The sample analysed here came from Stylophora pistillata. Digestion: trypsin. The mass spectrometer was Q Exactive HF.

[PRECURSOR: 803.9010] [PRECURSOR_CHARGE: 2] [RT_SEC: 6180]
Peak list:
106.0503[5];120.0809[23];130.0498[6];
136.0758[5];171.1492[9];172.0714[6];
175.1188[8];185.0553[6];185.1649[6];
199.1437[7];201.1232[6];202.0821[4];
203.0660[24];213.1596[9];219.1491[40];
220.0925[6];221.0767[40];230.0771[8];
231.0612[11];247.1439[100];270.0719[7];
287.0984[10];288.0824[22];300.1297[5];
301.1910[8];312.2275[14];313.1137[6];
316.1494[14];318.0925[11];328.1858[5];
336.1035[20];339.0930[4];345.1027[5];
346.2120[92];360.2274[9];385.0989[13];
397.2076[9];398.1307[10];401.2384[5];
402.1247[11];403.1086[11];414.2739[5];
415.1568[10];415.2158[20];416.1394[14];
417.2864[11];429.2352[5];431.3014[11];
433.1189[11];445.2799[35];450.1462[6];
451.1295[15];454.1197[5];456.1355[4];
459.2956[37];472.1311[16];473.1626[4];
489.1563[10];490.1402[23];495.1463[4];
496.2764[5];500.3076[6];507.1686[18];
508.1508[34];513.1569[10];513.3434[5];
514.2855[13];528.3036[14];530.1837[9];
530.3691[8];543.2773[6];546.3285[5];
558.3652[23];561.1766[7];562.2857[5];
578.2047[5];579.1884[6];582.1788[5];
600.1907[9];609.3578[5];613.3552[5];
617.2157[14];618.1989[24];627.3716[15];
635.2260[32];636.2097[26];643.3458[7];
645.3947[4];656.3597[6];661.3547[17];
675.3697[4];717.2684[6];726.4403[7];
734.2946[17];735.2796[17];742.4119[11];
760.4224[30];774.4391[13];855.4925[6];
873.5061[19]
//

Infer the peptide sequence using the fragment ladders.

The neutral mass calculated from the precursor m/z 803.9010 and charge 2+ is 1605.787 Da.

We read the y series from the C-terminus, starting from water plus a proton (19.018):
y1 106.0503: +87.0325 = S
y2 220.0925: +114.0422 = N
y4 450.1462: +230.0537 = a gap consistent with D + D
y5 507.1686: +57.0224 = G
y6 578.2047: +71.0361 = A
y7 635.2260: +57.0213 = G
y8 734.2946: +99.0686 = V
Subtracting the last y ion from MH+: 872.50 = unidentified residues

With a proton (1.007) as the starting point, the b ladder from the N-terminus reads:
b2 247.1439: +246.1366 = maybe F + V; order not shown
b3 346.2120: +99.0681 = V
b4 445.2799: +99.0679 = V
b5 558.3652: +113.0853 = L/I
b6 645.3947: +87.0295 = S
b7 760.4224: +115.0277 = D
b8 873.5061: +113.0837 = L/I

Putting the steps together: (246.1366 Da)VVLSDLVGAG(230.0537 Da)NS. This is not a full sequence. I and L are not distinguished.

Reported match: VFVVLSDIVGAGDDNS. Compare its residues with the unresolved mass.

246.1366 = VF (calculated 246.137)
230.0537 = DD (calculated 230.054)
Whole peptide: calculated 1605.789 Da, measured 1605.787.

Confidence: almost certain
Fragment annotation: b2 (247.14), b3 (346.21), a2 (219.15), int(FVVL) (459.30), b4 (445.28), y7 (635.23), b7 (760.42), y2-NH3 (203.07), y7-NH3 (618.20), b5 (558.37), y5-NH3 (490.14), imm(F) (120.08), int(GDD) (288.08), int(VLSD) (415.22), b8 (873.51), y5 (507.17), y8 (734.29), y7-H2O (617.22), int(LSD) (316.15), int(VVL) (312.23), int(DD) (231.06), y3-NH3 (318.09), a4 (417.29), b7-H2O (742.41), y4-NH3 (433.12), int(GDDN) (402.12), y5-H2O (489.16), int(VV-CO) (171.15), int(VL) (213.16), int(DN) (230.08), a5 (530.37), y6-NH3 (561.18), int(VV) (199.14), y4 (450.15), y8-NH3 (717.27), b8-H2O (855.49), y2 (220.09), int(LS) (201.12), int(VL-CO) (185.16), y6 (578.20), int(LSDI) (429.24), int(DDN) (345.10), y1 (106.05), int(DIV) (328.19), y2-H2O (202.08), b6 (645.39)